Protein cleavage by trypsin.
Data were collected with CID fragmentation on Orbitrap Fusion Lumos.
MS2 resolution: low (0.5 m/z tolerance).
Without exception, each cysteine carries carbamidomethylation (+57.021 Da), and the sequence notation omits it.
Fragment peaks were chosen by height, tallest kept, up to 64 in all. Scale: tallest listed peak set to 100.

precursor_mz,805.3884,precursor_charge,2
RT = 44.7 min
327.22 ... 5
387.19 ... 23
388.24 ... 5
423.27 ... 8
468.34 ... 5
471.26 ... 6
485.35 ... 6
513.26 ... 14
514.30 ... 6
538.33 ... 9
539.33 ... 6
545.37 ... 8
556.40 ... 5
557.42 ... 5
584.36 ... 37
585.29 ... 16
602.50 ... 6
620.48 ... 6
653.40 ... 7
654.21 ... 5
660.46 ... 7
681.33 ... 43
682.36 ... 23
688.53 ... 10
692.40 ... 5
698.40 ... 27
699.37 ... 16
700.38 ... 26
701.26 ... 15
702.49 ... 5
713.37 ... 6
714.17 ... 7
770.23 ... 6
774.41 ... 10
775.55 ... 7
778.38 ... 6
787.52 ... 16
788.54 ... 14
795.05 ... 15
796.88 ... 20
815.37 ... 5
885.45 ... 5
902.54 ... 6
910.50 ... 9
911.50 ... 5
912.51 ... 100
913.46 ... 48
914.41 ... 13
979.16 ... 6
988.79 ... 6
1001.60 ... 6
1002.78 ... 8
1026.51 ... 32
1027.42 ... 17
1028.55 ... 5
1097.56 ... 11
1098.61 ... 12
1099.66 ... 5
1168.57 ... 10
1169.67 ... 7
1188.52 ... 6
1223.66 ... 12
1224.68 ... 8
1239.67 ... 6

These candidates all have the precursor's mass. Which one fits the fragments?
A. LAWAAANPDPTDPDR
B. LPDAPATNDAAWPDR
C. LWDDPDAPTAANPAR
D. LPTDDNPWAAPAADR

Choice A (LAWAAANPDPTDPDR). How many b and y ions does each candidate match? 16 for A, 3 for B, 2 for C and 1 for D.

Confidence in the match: 99%
Annotation: 387.19: y3 | 700.38: y6 | 815.37: y7 | 912.51: y8 | 1026.51: y9 | 1097.56: y10 | 1168.57: y11 | 1239.67: y12 | 620.48: y12++ | 713.37: y13++ | 513.26: b5 | 584.36: b6 | 698.40: b7 | 910.50: b9 | 1223.66: b12 | 681.33: b7-NH3 | 778.38: b8-NH3 | 485.35: a5 | 556.40: a6 | 388.24: y3 isotope | 514.30: b5 isotope | 699.37: b7 isotope | 701.26: y6 isotope | 911.50: b9 isotope | 913.46: y8 isotope | 1027.42: y9 isotope | 1169.67: y11 isotope | 1224.68: b12 isotope